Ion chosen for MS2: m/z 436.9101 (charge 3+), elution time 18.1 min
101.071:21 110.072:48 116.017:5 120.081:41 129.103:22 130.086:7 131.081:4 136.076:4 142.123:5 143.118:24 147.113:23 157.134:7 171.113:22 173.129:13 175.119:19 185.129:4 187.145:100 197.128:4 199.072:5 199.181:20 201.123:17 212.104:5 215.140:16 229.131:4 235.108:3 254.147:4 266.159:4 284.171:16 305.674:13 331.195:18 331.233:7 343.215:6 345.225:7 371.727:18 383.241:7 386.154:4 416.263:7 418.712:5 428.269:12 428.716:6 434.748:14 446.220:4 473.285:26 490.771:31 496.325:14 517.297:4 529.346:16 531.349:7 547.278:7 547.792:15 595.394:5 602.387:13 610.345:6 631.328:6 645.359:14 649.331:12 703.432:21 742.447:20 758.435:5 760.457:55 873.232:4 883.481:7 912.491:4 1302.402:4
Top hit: TIGGPC[Carbamidomethyl]QVIVHK [almost certain]
PTMs: carbamidomethylation on C6; Formula: C57H97N17O16S; Calculated monoisotopic mass: 1307.7020 Da; Intensity explained: 39%; Bonds covered: 8 of 11; Protein match: Glycerophosphocholine phosphodiesterase GPCPD1 (GPCPD1, Q9NPB8); Residues: 78-89; Species: Homo sapiens; Measured neutral mass: 1307.708 Da
Fragment ions: 101.071 -> imm. Q, 110.072 -> imm. H, 129.103 -> y1-H2O, 130.086 -> y1-NH3, 147.113 -> y1, 187.145 -> a2, 197.128 -> b2-H2O, 212.104 -> int GGP, 215.140 -> b2, 254.147 -> b3-H2O, 266.159 -> y2-H2O, 284.171 -> y2, 383.241 -> y3, 490.771 -> y8++, 496.325 -> y4, 547.792 -> y10++, 595.394 -> y5, 883.481 -> y7

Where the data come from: The sample originates from Homo sapiens. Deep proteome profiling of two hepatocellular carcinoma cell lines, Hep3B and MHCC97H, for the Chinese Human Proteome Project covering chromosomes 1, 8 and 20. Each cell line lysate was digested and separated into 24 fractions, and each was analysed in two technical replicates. The sample: run type: fraction series; strain: MHCC97H; material: cells; health: hepatocellular carcinoma; method: Q Exactive, data-dependent LC-MS/MS; fraction: fraction 5. Note that fragmentation was by HCD.